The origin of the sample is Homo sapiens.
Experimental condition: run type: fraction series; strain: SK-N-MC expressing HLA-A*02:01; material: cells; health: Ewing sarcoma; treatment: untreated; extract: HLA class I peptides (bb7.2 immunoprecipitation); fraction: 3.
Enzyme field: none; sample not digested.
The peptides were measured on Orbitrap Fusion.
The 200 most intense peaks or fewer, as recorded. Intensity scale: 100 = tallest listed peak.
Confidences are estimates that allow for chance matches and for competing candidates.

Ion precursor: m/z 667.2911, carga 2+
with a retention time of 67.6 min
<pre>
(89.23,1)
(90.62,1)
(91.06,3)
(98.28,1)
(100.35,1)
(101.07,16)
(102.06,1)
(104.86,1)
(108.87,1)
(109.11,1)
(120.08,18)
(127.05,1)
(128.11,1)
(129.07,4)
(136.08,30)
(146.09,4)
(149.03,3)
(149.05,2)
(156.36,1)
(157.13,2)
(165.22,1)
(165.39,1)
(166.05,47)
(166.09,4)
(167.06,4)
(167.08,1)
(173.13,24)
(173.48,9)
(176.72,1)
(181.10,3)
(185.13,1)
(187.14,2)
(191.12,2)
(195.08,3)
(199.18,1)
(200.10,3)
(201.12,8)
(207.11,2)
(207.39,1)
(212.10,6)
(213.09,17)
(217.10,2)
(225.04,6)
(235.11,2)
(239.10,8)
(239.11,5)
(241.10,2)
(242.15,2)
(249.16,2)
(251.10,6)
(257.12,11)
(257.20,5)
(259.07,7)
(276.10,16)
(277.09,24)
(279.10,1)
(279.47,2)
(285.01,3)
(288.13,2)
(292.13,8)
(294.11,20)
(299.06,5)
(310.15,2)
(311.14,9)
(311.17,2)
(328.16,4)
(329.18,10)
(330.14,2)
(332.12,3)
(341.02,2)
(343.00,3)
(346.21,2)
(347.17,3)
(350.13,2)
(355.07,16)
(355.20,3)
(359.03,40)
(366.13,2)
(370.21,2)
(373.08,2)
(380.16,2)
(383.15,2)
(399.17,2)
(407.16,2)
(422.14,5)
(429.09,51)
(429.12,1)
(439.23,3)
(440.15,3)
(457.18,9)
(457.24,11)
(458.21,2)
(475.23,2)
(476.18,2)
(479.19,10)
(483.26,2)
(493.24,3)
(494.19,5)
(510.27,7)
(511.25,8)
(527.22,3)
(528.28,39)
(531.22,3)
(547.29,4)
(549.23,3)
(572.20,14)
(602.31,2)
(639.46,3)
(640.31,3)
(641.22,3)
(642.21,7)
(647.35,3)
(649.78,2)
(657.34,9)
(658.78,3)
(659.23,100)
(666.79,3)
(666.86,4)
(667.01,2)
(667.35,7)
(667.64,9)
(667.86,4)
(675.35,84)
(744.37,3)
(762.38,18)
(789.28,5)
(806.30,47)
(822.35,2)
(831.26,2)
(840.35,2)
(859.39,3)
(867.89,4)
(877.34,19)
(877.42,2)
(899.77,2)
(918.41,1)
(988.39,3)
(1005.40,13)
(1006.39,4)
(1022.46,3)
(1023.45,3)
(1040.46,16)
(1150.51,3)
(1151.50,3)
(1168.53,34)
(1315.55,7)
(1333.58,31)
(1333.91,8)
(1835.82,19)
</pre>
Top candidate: SLQQAFSDYQM(+15.99), probability 0.99
Mods: oxidation on M11
Mass error: +1.5 ppm
Matched intensity: 66%
Bond coverage: 9 of 10
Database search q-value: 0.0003
From protein: Serine/threonine-protein phosphatase 6 regulatory subunit 3 (PPP6R3, Q5H9R7)
Neutral mass: 1332.568 Da
Stretches of unproven order: S1-L2
Peaks accounted for: 166.05 is y1 +M(+15.99), 294.11 is y2 +Q, 457.18 is y3 +Y, 572.20 is y4 +D, 659.23 is y5 +S, 806.30 is y6 +F, 877.34 is y7 +A, 1005.40 is y8 +Q, 201.12 is b2 +SL, 329.18 is b3 +Q, 457.24 is b4 +Q, 528.28 is b5 +A, 675.35 is b6 +F, 762.38 is b7 +S, 1040.46 is b9 +DY, 1168.53 is b10 +Q, 102.06 is y1-CH4SO, 276.10 is y2-H2O, 277.09 is y2-NH3, 440.15 is y3-NH3, 641.22 is y5-H2O, 642.21 is y5-NH3, 789.28 is y6-NH3, 311.17 is b3-H2O, 439.23 is b4-H2O, 510.27 is b5-H2O, 511.25 is b5-NH3, 657.34 is b6-H2O, 744.37 is b7-H2O, 859.39 is b8-H2O, 1022.46 is b9-H2O, 1150.51 is b10-H2O, 1151.50 is b10-NH3, 173.13 is a2, 647.35 is a6, 658.78 is prec-NH3 2+, 1333.58 is prec, 200.10 is int(QA), 207.11 is int(FS-CO), 217.10 is int(FS-H2O), 235.11 is int(FS), 242.15 is int(LQ), 251.10 is int(DY-CO), 257.12 is int(QQ), 279.10 is int(DY), 292.13 is int(YQ), 328.16 is int(QQA), 332.12 is int(FSD-H2O), 347.17 is int(QAF), 350.13 is int(FSD), 366.13 is int(SDY), 370.21 is int(LQQ), 407.16 is int(DYQ), 475.23 is int(QQAF), 494.19 is int(SDYQ), 101.07 is imm. Q, 120.08 is imm. F, 136.08 is imm. Y, 167.06 is y1 isotope